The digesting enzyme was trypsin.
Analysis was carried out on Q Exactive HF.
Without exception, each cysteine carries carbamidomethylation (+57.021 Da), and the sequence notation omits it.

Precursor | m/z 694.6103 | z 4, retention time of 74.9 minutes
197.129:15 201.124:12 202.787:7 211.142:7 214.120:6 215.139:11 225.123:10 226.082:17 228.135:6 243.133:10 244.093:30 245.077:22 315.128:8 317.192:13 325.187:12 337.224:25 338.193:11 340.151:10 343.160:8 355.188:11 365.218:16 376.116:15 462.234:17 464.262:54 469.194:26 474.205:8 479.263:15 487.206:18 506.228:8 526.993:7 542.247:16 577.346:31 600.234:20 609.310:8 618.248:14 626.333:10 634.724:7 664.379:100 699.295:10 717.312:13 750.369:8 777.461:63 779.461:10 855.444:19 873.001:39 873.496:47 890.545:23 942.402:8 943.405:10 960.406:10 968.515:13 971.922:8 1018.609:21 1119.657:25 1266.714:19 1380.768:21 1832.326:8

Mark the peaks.
317.192 y3 +AAR, 464.262 y4 +F, 577.346 y5 +L, 664.379 y6 +S, 777.461 y7 +L, 890.545 y8 +L, 1018.609 y9 +Q, 1119.657 y10 +T, 1266.714 y11 +F, 1380.768 y12 +N, 873.001 y16++, 243.133 b2 +EL, 487.206 b4 +DE, 618.248 b5 +M, 717.312 b6 +V, 960.406 b8 +NE, 225.123 b2-H2O, 340.151 b3-H2O, 469.194 b4-H2O, 600.234 b5-H2O, 699.295 b6-H2O, 942.402 b8-H2O, 215.139 a2, 201.124 int. LS, 214.120 int. VN, 226.082 int. NE-H2O, 228.135 int. IN, 244.093 int. NE, 245.077 int. DE, 315.128 int. NEA, 325.187 int. PIN, 343.160 int. VNE, 365.218 int. PGPI, 376.116 int. DEM, 474.205 int. EMVN, 479.263 int. PGPIN, 626.333 int. PGPINF, 873.496 y16++ M+1

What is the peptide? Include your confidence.
ELDEMVNEAPGPINFTQLLSLFAAR
Estimated confidence: very strong, 99%

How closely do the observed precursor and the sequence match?
The mass error is +6.2 ppm, as the calculated m/z is 694.6060.

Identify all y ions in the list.
y3, y4, y5, y6, y7, y8, y9, y10, y11, y12 and y16.